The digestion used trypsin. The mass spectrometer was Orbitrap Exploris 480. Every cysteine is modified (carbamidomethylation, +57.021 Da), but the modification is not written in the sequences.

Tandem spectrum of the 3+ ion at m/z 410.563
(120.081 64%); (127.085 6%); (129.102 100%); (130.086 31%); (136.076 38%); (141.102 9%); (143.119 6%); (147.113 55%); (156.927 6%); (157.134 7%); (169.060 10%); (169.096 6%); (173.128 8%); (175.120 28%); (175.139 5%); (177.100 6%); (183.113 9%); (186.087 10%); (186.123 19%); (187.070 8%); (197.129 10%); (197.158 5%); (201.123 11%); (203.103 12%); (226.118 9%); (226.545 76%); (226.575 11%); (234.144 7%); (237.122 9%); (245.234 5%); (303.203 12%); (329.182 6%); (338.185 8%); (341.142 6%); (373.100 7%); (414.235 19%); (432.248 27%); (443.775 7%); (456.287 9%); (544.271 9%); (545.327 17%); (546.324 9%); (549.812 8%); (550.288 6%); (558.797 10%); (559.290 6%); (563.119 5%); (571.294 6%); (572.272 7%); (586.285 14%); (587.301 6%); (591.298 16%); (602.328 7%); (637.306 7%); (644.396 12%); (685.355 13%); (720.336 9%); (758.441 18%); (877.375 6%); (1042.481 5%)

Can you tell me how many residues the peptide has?
Its length is 11 residues.

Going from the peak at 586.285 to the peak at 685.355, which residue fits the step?
The gap is 99.070, which matches valine (V), residue mass 99.068.

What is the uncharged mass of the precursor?
In daltons, 1228.667, from (m/z − 1.00728) × 3.

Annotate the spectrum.
| m/z | ion |
|---|---|
| 129.102 | y(1)-H2O |
| 147.113 | y(1) |
| 130.086 | y(1)-NH3 |
| 432.248 | y(4) |
| 414.235 | y(4)-H2O |
| 758.441 | y(7) |
| 545.327 | y(5) |
| 586.285 | b(5) |
| 685.355 | b(6) |
| 644.396 | y(6) |
| 303.203 | y(3) |
| 201.123 | a(2) |
| 558.797 | y(10)²⁺ |
| 443.775 | y(8)²⁺ |
| 550.288 | y(10)-NH3²⁺ |

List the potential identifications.
1) LDDKNVIEGVK, probability 99%

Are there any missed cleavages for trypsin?
1 found, after K4.

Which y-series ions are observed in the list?
y1, y3, y4, y5, y6, y7, y8 and y10.

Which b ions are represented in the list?
b5 and b6.

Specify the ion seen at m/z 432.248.
m/z 432.248 corresponds to y(4), i.e. the last 4 residues (EGVK), charge 1+.